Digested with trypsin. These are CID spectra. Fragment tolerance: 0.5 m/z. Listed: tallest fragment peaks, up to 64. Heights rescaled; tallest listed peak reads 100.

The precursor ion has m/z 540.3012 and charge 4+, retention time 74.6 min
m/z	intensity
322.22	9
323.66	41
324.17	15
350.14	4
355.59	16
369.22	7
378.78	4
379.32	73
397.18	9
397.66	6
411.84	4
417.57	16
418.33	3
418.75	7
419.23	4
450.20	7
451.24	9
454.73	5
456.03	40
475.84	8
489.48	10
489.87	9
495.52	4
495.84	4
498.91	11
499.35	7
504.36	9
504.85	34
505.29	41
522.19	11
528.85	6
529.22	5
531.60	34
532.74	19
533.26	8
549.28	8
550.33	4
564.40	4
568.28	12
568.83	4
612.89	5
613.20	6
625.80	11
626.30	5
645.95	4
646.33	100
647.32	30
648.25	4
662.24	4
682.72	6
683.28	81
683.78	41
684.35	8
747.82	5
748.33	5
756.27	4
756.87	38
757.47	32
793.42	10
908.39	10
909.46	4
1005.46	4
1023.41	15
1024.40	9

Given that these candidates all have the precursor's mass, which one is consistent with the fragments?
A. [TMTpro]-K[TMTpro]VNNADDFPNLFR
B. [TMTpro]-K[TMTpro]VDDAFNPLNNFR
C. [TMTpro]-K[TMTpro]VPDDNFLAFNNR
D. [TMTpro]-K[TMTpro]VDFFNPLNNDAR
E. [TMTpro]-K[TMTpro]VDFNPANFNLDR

Chosen: A ([TMTpro]-K[TMTpro]VNNADDFPNLFR). b and y ions with a match: 18 for A, 7 for B, 5 for C, 5 for D and 6 for E.

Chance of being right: 99%
Fragment matches:
322.22: y2
323.66: y5^2
397.18: y6^2
454.73: y7^2
533.26: b4^2
549.28: y4
568.28: b5^2
625.80: b6^2
646.33: y5
647.32: y5 M+1
683.28: b7^2
756.87: b8^2
793.42: y6
908.39: y7
909.46: y7 M+1
1023.41: y8
1024.40: y8 M+1